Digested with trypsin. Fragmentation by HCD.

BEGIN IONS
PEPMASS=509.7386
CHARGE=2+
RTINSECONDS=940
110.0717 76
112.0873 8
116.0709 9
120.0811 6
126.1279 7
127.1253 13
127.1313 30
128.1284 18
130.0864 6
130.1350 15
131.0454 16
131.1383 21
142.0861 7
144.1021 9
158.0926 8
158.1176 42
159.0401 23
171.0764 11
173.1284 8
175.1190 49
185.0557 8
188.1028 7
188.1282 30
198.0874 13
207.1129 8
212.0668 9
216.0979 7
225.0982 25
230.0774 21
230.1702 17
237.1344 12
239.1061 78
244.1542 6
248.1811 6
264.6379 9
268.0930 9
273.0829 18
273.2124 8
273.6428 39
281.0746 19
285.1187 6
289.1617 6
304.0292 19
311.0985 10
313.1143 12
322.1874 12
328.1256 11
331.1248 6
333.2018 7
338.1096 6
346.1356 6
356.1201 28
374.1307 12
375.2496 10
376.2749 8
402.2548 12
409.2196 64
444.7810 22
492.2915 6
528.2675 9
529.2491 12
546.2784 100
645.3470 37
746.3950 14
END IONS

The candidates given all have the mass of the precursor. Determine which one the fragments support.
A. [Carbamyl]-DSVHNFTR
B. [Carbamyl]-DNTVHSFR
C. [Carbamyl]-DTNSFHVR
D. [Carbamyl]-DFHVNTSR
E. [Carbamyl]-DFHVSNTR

The answer is B. Match counts for b and y ions: 2 for A, 10 for B, 4 for C, 2 for D and 2 for E.

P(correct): 0.99
Matched peaks:
ion	m/z
imm H	110.0717
imm R-NH3	112.0873
imm F	120.0811
a1	131.0454
y1-NH3	158.0926
b1	159.0401
y1	175.1190
internal-NT-CO	188.1028
internal-NT-H2O	198.0874
internal-NT	216.0979
internal-HS	225.0982
internal-VH	237.1344
y4-H2O++	264.6379
b2	273.0829
y4++	273.6428
y2	322.1874
a3	346.1356
b3-H2O	356.1201
b3	374.1307
y3	409.2196
y4-H2O	528.2675
y4-NH3	529.2491
y4	546.2784
y5	645.3470
y6	746.3950